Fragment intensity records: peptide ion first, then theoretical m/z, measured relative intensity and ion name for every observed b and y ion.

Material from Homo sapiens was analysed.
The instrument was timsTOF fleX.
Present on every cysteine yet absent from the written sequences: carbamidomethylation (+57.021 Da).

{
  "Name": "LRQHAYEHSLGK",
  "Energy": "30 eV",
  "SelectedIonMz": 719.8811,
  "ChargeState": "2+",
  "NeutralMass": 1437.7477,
  "peak_list": [[317.218, 10000, "y3"], [404.250, 6841, "y4"], [541.309, 9121, "y5"], [606.347, 9121, "b5"], [769.410, 7017, "b6"], [898.453, 9297, "b7"]]
}

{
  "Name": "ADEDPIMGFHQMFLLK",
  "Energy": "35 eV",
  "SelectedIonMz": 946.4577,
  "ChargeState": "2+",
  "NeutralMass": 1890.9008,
  "peak_list": [[520.349, 10000, "y4"], [528.194, 7280, "b5"], [641.278, 6846, "b6"], [772.318, 4783, "b7"], [779.448, 5327, "y6"], [829.340, 1196, "b8"], [1113.467, 7173, "b10"], [1120.597, 7393, "y9"]]
}

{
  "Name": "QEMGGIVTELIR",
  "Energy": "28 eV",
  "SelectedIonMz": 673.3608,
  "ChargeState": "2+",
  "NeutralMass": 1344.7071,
  "peak_list": [[258.108, 6304, "b2"], [288.203, 5796, "y2"], [389.149, 5732, "b3"], [401.287, 5415, "y3"], [446.170, 6816, "b4"], [503.192, 4521, "b5"], [530.330, 4331, "y4"], [616.276, 2739, "b6"], [631.377, 8091, "y5"], [715.344, 4458, "b7"], [730.446, 10000, "y6"], [816.392, 1465, "b8"], [843.530, 6240, "y7"], [900.551, 3057, "y8"], [957.573, 6177, "y9"], [1088.613, 8789, "y10"], [1217.656, 3630, "y11"]]
}

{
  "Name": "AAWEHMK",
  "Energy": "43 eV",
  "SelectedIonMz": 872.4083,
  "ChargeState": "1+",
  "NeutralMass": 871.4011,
  "peak_list": [[278.153, 6323, "y2"], [415.212, 6152, "y3"], [458.203, 10000, "b4"], [544.255, 5127, "y4"], [595.262, 9146, "b5"], [726.303, 5640, "b6"], [730.334, 1965, "y5"], [801.371, 4272, "y6"]]
}

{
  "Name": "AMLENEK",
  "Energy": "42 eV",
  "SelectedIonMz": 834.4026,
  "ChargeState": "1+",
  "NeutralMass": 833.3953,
  "peak_list": [[445.212, 9390, "b4"], [519.241, 7441, "y4"], [559.254, 10000, "b5"], [632.325, 8535, "y5"], [688.297, 8779, "b6"]]
}

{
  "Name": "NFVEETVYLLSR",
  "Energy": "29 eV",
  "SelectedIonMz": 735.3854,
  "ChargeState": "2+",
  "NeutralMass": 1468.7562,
  "peak_list": [[262.151, 6567, "y2"], [488.319, 10000, "y4"], [651.382, 5391, "y5"], [980.541, 8530, "y8"], [1109.584, 7646, "y9"], [1208.620, 3430, "b10"]]
}

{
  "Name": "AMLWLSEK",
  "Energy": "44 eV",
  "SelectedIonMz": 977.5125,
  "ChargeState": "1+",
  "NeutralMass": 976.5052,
  "peak_list": [[363.187, 10000, "y3"], [502.248, 4653, "b4"], [615.332, 2476, "b5"], [662.351, 4060, "y5"], [775.435, 8120, "y6"], [831.407, 990, "b7"]]
}

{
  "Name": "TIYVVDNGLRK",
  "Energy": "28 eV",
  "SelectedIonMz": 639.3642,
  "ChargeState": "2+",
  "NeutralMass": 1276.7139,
  "peak_list": [[378.202, 2336, "b3"], [473.319, 2242, "y4"], [477.271, 7852, "b4"], [576.339, 5796, "b5"], [587.362, 7197, "y5"], [691.366, 4392, "b6"], [702.389, 5796, "y6"], [801.458, 4580, "y7"], [900.526, 4766, "y8"], [1063.589, 10000, "y9"], [1131.616, 841, "b10"]]
}

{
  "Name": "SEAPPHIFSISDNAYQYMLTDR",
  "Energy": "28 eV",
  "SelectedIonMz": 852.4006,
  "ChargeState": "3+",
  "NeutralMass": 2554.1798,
  "peak_list": [[391.194, 10000, "y3"], [463.724, 8184, "y7^2"], [504.278, 4614, "y4"], [545.255, 6572, "y8^2"], [635.318, 4265, "y5"], [641.309, 6152, "b12^2"], [695.309, 4407, "y11^2"], [698.331, 2656, "b13^2"], [732.367, 3777, "b7"], [733.849, 5176, "b14^2"], [738.825, 4756, "y12^2"], [795.367, 4546, "y13^2"], [798.381, 5596, "y6"], [815.381, 6016, "b15^2"], [879.410, 7134, "b16^2"], [912.417, 4055, "y15^2"], [926.440, 4197, "y7"], [960.942, 3706, "b17^2"], [966.468, 3916, "b9"], [1026.462, 5732, "b18^2"], [1079.552, 2168, "b10"], [1083.004, 6362, "b19^2"], [1089.503, 2866, "y8"], [1134.541, 4475, "y19^2"], [1160.541, 1469, "y9"], [1191.041, 3987, "b21^2"], [1274.583, 4265, "y10"], [1281.611, 1538, "b12"]]
}

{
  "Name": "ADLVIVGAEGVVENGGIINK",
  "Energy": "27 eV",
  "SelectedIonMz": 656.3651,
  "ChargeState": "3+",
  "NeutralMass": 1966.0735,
  "peak_list": [[399.224, 6299, "b4"], [550.309, 6899, "y11^2"], [611.376, 4199, "b6"], [678.859, 7598, "y14^2"], [784.936, 6201, "y16^2"], [844.452, 4800, "y8"], [943.521, 5601, "y9"], [1024.567, 1000, "b11"], [1099.611, 3501, "y11"], [1228.653, 10000, "y12"], [1299.690, 3899, "y13"]]
}